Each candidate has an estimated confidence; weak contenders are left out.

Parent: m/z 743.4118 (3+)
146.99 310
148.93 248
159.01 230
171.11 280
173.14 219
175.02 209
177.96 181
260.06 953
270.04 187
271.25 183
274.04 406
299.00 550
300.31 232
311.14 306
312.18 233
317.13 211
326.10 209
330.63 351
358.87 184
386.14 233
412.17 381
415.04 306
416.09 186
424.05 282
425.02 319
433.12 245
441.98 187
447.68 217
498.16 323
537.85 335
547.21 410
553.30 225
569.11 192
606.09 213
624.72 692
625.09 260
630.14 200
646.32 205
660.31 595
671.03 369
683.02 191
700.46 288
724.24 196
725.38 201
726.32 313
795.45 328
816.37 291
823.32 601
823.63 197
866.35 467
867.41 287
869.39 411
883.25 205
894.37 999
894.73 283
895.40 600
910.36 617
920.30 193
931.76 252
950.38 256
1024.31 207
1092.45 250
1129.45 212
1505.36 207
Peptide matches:
* (+57.02)-RHPVLYAPTILSVATQYNK 60%
* RH(+57.02)PVLYAPTILSVATQYNK 15%
The peaks do not settle the modification site.
Matched peaks, taking the likeliest candidate: 146.99: y1; 274.04: b4 2+; 330.63: b5 2+; 412.17: b6 2+ or y7 2+; 424.05: y3; 447.68: b7 2+; 537.85: b9-H2O 2+; 547.21: b4; 569.11: y10 2+; 660.31: b5; 724.24: y6; 823.32: y7 or b6; 866.35: a7; 894.37: b7; 910.36: y8; 1092.45: b9

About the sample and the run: Digestion was done with trypsin. The fragmentation method was HCD. The fragment scans are low resolution (about ±0.5 m/z).